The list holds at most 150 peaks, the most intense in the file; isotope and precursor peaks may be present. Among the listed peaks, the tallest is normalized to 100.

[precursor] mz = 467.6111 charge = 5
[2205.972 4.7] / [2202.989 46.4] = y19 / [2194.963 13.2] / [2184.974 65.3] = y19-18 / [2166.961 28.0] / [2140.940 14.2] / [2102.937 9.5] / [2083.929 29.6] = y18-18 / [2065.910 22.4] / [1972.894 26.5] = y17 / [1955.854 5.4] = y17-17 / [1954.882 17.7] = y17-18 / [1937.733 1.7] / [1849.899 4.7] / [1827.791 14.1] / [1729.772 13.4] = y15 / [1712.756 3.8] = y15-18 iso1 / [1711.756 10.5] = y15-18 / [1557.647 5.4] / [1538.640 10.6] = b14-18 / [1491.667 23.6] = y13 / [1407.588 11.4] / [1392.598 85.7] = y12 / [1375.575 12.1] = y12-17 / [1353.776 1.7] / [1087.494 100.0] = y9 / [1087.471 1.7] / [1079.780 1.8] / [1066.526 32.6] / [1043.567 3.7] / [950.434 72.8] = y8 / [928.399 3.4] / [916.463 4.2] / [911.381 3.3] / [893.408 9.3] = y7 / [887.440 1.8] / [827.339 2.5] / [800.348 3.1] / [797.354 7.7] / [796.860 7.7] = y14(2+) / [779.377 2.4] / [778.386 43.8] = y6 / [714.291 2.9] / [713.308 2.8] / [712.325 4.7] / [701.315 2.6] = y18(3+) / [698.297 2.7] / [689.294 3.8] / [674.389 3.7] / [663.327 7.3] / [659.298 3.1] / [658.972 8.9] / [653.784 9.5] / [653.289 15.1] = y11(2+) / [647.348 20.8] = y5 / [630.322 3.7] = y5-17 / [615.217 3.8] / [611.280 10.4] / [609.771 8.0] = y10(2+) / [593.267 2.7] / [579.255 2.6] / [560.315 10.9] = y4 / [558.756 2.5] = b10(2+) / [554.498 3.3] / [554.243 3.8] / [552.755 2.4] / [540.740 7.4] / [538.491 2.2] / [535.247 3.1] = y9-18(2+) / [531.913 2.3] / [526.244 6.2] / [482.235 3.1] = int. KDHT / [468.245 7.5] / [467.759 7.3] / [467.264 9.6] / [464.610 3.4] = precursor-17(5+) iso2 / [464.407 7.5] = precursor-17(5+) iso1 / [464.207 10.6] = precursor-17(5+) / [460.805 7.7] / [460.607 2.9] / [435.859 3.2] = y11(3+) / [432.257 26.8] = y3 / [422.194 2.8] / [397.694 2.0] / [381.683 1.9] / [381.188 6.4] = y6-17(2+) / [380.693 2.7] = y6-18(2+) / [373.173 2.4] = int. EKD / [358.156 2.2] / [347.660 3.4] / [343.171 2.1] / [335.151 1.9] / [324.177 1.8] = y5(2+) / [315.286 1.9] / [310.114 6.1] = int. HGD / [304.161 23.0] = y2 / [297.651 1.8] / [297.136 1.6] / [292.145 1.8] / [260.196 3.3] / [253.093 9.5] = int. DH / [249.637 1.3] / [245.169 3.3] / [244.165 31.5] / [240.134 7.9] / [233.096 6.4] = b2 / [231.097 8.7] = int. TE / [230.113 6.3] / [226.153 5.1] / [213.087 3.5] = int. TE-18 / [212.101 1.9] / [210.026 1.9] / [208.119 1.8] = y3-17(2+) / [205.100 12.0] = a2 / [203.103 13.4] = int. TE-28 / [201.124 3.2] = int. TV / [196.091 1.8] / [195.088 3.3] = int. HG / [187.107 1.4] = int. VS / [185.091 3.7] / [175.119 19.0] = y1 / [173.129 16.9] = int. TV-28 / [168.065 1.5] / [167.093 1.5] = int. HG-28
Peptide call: MTEKDHTVSSMHGDMSQKER
ID confidence: almost certain
Not ruled out: n/a
Modifications: none
Chemical formula: C92H152N30O35S3
Theoretical neutral mass: 2333.0198 Da
Precursor error: -0.3 ppm
Protein: RNA helicase (NEMVEDRAFT_v1g236625, A7RTJ5)
Residues: 298-317
Neutral mass: 2333.019 Da

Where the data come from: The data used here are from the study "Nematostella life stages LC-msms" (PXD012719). The analysed material came from Nematostella vectensis. Digest: trypsin. Recorded on Q Exactive. Peaks come from MaxQuant's processed lists, in which most multiply charged fragments are given as 1+.